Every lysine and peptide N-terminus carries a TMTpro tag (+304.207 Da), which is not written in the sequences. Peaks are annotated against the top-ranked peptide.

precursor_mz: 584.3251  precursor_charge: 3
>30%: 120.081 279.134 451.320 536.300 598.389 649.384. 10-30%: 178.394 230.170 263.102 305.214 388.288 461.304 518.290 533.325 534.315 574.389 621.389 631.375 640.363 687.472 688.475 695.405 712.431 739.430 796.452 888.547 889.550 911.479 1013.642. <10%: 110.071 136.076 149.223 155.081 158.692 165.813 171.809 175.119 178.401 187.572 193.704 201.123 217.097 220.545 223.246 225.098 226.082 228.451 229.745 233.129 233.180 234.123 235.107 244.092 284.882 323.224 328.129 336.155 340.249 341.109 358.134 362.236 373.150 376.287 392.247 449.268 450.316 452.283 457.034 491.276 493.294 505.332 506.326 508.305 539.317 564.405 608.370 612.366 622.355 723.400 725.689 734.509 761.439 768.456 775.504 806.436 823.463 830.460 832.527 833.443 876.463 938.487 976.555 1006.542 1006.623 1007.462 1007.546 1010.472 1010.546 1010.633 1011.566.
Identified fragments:
- y(1) +K, 451.320
- y(2) +F, 598.389
- y(3) +N, 712.431
- b(1) +S, 392.247
- b(2) +G, 449.268
- b(3) +S, 536.300
- b(4) +I, 649.384
- b(5) +F, 796.452
- b(6) +D, 911.479
- y(3)-17, 695.405
- y(4)-17, 823.463
- y(5)-17, 938.487
- b(3)-18, 518.290
- b(4)-18, 631.375
- a(3), 508.305
- a(4), 621.389
- a(5), 768.456
- internal SI, 201.123
- internal FD-28, 235.107
- internal DQ, 244.092
- internal FD, 263.102
- internal DQN, 358.134
- immonium F, 120.081
- whole tag, 305.214
Best hit: SGSIFDQNFK (prob. 0.99)
Formula: C67[13C]14H125N15[15N]4O23 | Matched intensity: 51% | Protein's organism: Saccharomyces cerevisiae | Neutral mass: 1749.953 Da | Order taken from the database: none

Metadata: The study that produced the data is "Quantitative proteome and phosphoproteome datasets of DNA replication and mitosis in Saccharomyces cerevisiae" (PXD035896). The sample derives from Saccharomyces cerevisiae. The study profiles proteome and phosphoproteome changes during S-phase progression and mitotic arrest in budding yeast. Triplicate cultures were synchronized in G1 with alpha factor and released into fresh medium (harvested at 30 and 40 min, early and late S-phase) or into nocodazole (harvested at 90 min, mitotic arrest). Samples were multiplexed with TMT isobaric tags. Conditions of this sample: strain: W303; material: cells; genotype: wild type; medium: YEPD (yeast extract, peptone, glucose); method: TMT isobaric labelling. Digest: trypsin. Method used for fragmentation: HCD.